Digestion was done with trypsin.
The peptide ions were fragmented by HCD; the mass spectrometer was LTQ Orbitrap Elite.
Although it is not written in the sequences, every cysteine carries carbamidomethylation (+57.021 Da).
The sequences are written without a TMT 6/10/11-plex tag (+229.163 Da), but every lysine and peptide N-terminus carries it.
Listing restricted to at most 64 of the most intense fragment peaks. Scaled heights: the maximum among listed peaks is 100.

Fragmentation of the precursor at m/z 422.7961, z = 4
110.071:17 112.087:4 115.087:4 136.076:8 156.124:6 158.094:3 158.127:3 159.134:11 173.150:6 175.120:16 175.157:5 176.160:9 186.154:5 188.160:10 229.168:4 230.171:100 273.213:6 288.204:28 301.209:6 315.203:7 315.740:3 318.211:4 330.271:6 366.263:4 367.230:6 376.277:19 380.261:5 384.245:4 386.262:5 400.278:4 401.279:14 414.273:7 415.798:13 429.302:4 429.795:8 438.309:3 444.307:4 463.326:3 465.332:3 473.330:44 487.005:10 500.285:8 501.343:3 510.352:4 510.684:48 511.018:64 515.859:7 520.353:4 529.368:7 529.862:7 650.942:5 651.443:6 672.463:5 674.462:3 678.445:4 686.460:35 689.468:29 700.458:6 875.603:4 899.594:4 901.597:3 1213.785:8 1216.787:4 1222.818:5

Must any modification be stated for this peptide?
No modifications to list.

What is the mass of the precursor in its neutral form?
1687.155 Da. Working: subtract the proton mass 1.00728 from the m/z, then multiply by 4.

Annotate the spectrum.
230.171 intact tag, 273.213 a1, 301.209 b1, 376.277 y1, 380.261 b3^2, 415.798 y3^2, 429.795 b4^2, 463.326 y6^3, 465.332 y4^2, 473.330 y2, 515.859 y5^2

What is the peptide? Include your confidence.
* AKTVKPK (98%)

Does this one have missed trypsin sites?
Cleavage did not occur after K2; the total is 1.

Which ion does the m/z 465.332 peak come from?
m/z 465.332 is labelled y4^2, which refers to the last 4 residues (VKPK), charge 2+.

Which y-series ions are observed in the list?
y1, y2, y3, y4, y5 and y6.

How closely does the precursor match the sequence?
The expected m/z is 422.7956, making the error +1.3 ppm.